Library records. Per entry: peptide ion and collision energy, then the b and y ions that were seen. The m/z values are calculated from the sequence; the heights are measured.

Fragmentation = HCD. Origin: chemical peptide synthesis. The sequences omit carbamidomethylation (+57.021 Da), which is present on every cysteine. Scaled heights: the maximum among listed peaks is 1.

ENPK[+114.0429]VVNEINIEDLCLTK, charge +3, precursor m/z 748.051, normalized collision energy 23
{147.1128, 0.040} [y1]; {244.0928, 0.220} [b2]; {248.1605, 0.050} [y2]; {361.2445, 0.020} [y3]
{391.2138, 0.010} [b6++]; {496.2601, 0.030} [y8++]; {512.7565, 0.070} [b8++]; {521.2752, 0.070} [y4]
{553.2816, 0.040} [y9++]; {569.2986, 0.050} [b9++]; {583.2834, 0.010} [b4]; {609.8235, 0.020} [y10++]
{626.3200, 0.070} [b10++]; {634.3593, 0.040} [y5]; {674.3448, 0.070} [y11++]; {682.3519, 0.030} [b5]
{682.8621, 0.030} [b11++]; {731.3663, 0.060} [y12++]; {749.3862, 1.000} [y6]; {781.4203, 0.120} [b6]
{878.4288, 0.350} [y7]; {991.5129, 0.140} [y8]; {1000.0301, 0.030} [y16++]; {1024.5059, 0.070} [b8]
{1105.5558, 0.280} [y9]; {1137.5898, 0.020} [b9]; {1218.6399, 0.030} [y10]; {1251.6328, 0.020} [b10]

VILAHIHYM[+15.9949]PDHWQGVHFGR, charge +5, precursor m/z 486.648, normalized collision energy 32
{175.1190, 0.370} [y1]; {213.1598, 0.510} [b2]; {232.1404, 0.270} [y2]; {258.6375, 0.520} [y4++]
{326.2438, 0.040} [b3]; {336.6824, 0.100} [y6++]; {375.1897, 0.160} [y9+++]; {379.2088, 0.770} [y3]
{400.7117, 0.040} [y7++]; {445.8829, 0.200} [y11+++]; {493.7514, 0.320} [y8++]; {494.8947, 0.040} [y12+++]
{516.2678, 0.890} [y4]; {549.2491, 0.060} [y13+++]; {562.2808, 0.560} [y9++]; {594.9354, 0.530} [y14+++]
{605.6313, 0.040} [b15+++]; {615.3362, 0.150} [y5]; {619.7943, 0.120} [y10++]; {632.6301, 0.230} [y15+++]
{668.3207, 0.950} [y11++]; {672.3576, 1.000} [y6]; {678.3164, 0.400} [y16+++]; {701.9955, 0.420} [y17+++]
{739.6902, 0.140} [y18+++]; {741.8384, 0.230} [y12++]; {800.4162, 0.580} [y7]; {823.3701, 0.300} [y13++]
{891.8995, 0.370} [y14++]; {907.9434, 0.030} [b15++]; {948.4415, 0.080} [y15++]; {986.4955, 0.340} [y8]
{1123.5544, 0.070} [y9]; {1335.6342, 0.110} [y11]

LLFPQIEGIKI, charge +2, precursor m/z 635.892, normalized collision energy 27
{227.1754, 0.640} [b2]; {260.1969, 0.150} [y2]; {374.2438, 0.140} [b3]; {430.3024, 0.040} [y4]
{449.2738, 0.360} [y8++]; {522.8080, 0.720} [y9++]; {559.3450, 0.030} [y5]; {579.3501, 0.010} [y10++]
{672.4291, 0.040} [y6]; {712.4392, 0.010} [b6]; {800.4876, 0.030} [y7]; {897.5404, 1.000} [y8]
{1011.5873, 0.060} [b9]; {1044.6088, 0.480} [y9]; {1157.6929, 0.040} [y10]

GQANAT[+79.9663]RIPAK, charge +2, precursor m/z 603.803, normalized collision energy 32
{147.1128, 0.370} [y1]; {186.0873, 0.560} [b2]; {218.1499, 0.090} [y2]; {257.1244, 0.170} [b3]
{315.2027, 1.000} [y3]; {371.1674, 0.040} [b4]; {428.2867, 0.070} [y4]; {511.2632, 0.120} [y9++]
{584.3879, 0.120} [y5]; {779.3196, 0.150} [b7]; {892.4037, 0.410} [b8]; {950.4819, 0.060} [y8]
{1021.5190, 0.100} [y9]; {1060.4935, 0.090} [b10]

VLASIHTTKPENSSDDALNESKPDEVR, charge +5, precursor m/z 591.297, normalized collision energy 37
{175.1190, 0.120} [y1]; {213.1598, 0.100} [b2]; {274.1874, 0.280} [y2]; {308.1585, 0.050} [y5++]
{372.2060, 0.020} [y6++]; {403.2299, 0.200} [y3]; {415.7220, 0.020} [y7++]; {518.2569, 0.060} [y4]
{537.2647, 0.080} [y9++]; {593.8068, 0.040} [y10++]; {615.3097, 1.000} [y5]; {629.3253, 0.040} [y11++]
{686.8388, 0.020} [y12++]; {743.4046, 0.090} [y6]; {787.8683, 0.030} [y14++]; {812.4065, 0.020} [b23+++]
{830.4366, 0.230} [y7]; {848.4128, 0.020} [b16++]; {888.4058, 0.020} [y16++]; {959.4792, 0.090} [y8]
{1001.4534, 0.040} [y18++]; {1073.5222, 0.140} [y9]; {1186.6062, 0.040} [y10]; {1257.6433, 0.020} [y11]

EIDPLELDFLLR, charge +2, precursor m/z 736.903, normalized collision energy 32
{175.1190, 0.160} [y1]; {243.1339, 0.090} [b2]; {288.2030, 0.090} [y2]; {358.1609, 0.040} [b3]
{401.2871, 0.070} [y3]; {455.2137, 0.110} [b4]; {548.3555, 0.480} [y4]; {558.3266, 0.230} [y9++]
{568.2977, 0.070} [b5]; {663.3824, 0.350} [y5]; {697.3403, 0.020} [b6]; {776.4665, 0.680} [y6]
{905.5091, 0.900} [y7]; {1018.5931, 0.400} [y8]; {1115.6459, 1.000} [y9]; {1230.6729, 0.380} [y10]

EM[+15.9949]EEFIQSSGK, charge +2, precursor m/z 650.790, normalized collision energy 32
{147.1128, 0.202} [y1]; {204.1343, 0.287} [y2]; {277.0853, 0.330} [b2]; {291.1663, 0.394} [y3]
{378.1983, 1.000} [y4]; {506.2569, 0.819} [y5]; {535.1705, 0.053} [b4]; {619.3409, 0.809} [y6]
{682.2389, 0.043} [b5]; {766.4094, 1.000} [y7]; {895.4520, 0.553} [y8]; {1024.4945, 0.798} [y9]

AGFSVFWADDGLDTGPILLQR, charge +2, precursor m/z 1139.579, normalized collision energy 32
{129.0659, 0.030} [b2]; {175.1190, 0.280} [y1]; {276.1343, 0.240} [b3]; {303.1775, 0.370} [y2]
{363.1663, 0.200} [b4]; {416.2616, 0.360} [y3]; {462.2347, 0.210} [b5]; {529.3456, 0.460} [y4]
{609.3031, 0.130} [b6]; {642.4297, 0.010} [y5]; {739.4825, 0.270} [y6]; {795.3824, 0.140} [b7]
{796.5040, 0.490} [y7]; {866.4196, 0.120} [b8]; {897.5516, 1.000} [y8]; {981.4465, 0.010} [b9]
{1012.5786, 0.550} [y9]; {1096.4734, 0.010} [b10]; {1125.6626, 0.120} [y10]; {1182.6841, 0.770} [y11]
{1297.7111, 0.430} [y12]; {1412.7380, 0.650} [y13]; {1483.7751, 0.900} [y14]; {1669.8544, 0.410} [y15]
{1816.9229, 0.200} [y16]

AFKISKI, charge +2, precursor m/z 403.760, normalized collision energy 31
{132.1019, 0.370} [y1]; {219.1128, 0.200} [b2]; {260.1969, 0.410} [y2]; {294.7076, 0.260} [y5++]
{347.2289, 0.820} [y3]; {368.2418, 0.320} [y6++]; {460.3130, 0.680} [y4]; {547.3239, 0.160} [b5]
{588.4079, 1.000} [y5]; {675.4188, 0.040} [b6]; {735.4763, 0.150} [y6]

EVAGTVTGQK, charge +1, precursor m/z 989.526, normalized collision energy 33
{147.1128, 0.040} [y1]; {229.1183, 0.110} [b2]; {275.1714, 0.110} [y2]; {332.1928, 0.450} [y3]
{357.1768, 0.050} [b4]; {433.2405, 1.000} [y4]; {458.2245, 0.180} [b5]; {532.3090, 0.340} [y5]
{557.2930, 0.080} [b6]; {633.3566, 0.120} [y6]; {658.3406, 0.070} [b7]; {690.3781, 0.380} [y7]
{715.3621, 0.060} [b8]; {761.4152, 0.450} [y8]; {860.4836, 0.050} [y9]

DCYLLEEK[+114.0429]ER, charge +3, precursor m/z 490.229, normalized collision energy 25
{175.1190, 0.170} [y1]; {273.6534, 0.090} [y3++]; {276.0649, 0.790} [b2]; {304.1616, 0.340} [y2]
{338.1747, 0.170} [y4++]; {402.6960, 0.180} [y5++]; {439.1282, 0.670} [b3]; {459.2380, 0.680} [y6++]
{515.7800, 0.540} [y7++]; {546.2994, 0.530} [y3]; {552.2123, 0.680} [b4]; {597.3117, 1.000} [y8++]
{665.2963, 0.210} [b5]; {675.3420, 0.890} [y4]; {677.3270, 0.080} [y9++]; {794.3389, 0.070} [b6]
{804.3846, 0.940} [y5]; {917.4687, 0.760} [y6]; {1030.5527, 0.090} [y7]